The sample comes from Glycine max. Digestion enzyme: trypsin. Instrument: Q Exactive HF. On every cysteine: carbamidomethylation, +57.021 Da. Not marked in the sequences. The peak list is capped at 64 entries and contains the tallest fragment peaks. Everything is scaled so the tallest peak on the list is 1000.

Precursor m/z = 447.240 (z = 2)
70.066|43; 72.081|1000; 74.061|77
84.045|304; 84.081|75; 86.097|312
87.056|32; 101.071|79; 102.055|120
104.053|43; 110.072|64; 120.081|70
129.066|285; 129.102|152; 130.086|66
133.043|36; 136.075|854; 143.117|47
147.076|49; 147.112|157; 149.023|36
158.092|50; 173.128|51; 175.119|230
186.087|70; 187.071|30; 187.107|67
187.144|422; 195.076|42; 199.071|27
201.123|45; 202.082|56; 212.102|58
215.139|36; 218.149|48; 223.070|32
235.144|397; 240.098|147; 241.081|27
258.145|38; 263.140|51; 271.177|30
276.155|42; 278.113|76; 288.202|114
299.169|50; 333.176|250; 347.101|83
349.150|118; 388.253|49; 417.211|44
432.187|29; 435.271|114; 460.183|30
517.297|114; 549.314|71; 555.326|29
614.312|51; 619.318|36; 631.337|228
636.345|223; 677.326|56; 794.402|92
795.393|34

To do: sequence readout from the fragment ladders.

The neutral mass calculated from the precursor m/z 447.240 and charge 2+ is 892.465 Da.

Series: y; read from: C-terminus; start: water plus a proton (19.018):
y1 147.112: +128.094 = K
y2 276.155: +129.043 = E
y3 333.176: +57.021 = G
y5 517.297: +184.121 = possibly A + L/I
y6 631.337: +114.040 = N
y7 794.402: +163.065 = Y
From the last y ion to the whole peptide (MH+): 99.07 = V

What the steps support is VYN[184.121 Da]GEK; they leave the rest open.

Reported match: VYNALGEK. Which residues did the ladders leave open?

184.121: AL, 184.121 by calculation
Peptide mass: 892.465 Da (calculated).

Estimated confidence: high
Ion assignments: 147.11 [y1], 276.16 [y2], 333.18 [y3], 517.30 [y5], 631.34 [y6], 794.40 [y7], 263.14 [b2], 129.10 [y1-H2O], 130.09 [y1-NH3], 258.15 [y2-H2O], 614.31 [y6-NH3], 235.14 [a2], 158.09 [NA-CO internal], 186.09 [NA internal], 187.07 [GE internal], 278.11 [YN internal], 299.17 [NAL internal], 349.15 [YNA internal], 72.08 [immonium V], 84.05 [immonium E-H2O], 84.08 [immonium K-NH3], 86.10 [immonium L/I], 87.06 [immonium N], 102.06 [immonium E], 136.08 [immonium Y]